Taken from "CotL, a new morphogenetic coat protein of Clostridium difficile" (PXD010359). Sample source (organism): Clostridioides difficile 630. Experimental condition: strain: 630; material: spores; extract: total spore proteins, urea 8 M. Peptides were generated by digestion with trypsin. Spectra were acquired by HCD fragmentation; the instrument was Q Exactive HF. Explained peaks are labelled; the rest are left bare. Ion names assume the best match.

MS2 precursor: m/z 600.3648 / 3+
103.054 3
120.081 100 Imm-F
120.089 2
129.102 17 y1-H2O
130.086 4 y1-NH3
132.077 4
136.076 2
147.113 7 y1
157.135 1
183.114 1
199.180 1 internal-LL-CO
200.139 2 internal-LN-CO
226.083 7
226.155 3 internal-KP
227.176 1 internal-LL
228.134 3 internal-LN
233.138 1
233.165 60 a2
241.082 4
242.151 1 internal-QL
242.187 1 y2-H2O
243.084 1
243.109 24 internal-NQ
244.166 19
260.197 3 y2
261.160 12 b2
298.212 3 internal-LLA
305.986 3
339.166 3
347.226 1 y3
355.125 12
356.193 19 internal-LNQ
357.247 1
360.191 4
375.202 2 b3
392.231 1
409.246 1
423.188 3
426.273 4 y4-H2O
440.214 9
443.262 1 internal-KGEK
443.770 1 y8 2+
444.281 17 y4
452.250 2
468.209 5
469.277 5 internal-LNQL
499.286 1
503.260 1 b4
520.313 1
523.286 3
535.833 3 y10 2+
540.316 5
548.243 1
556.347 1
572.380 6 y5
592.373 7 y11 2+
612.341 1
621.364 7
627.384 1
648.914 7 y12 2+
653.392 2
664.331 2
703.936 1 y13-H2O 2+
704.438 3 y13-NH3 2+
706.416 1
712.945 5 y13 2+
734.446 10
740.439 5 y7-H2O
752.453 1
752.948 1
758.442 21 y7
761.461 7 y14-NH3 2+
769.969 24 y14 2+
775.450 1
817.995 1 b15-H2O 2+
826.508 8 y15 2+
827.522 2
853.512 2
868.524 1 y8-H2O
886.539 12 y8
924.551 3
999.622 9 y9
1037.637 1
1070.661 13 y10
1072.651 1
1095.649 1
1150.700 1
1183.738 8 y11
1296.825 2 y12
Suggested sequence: FLNQLLALKGEKPSLK
Est. probability: 99%
Precursor mass error: +0.5 ppm
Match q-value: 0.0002
Protein match: Peroxiredoxin (cotE, Q18BV5)
Residues: 422-437
Organism: Clostridioides difficile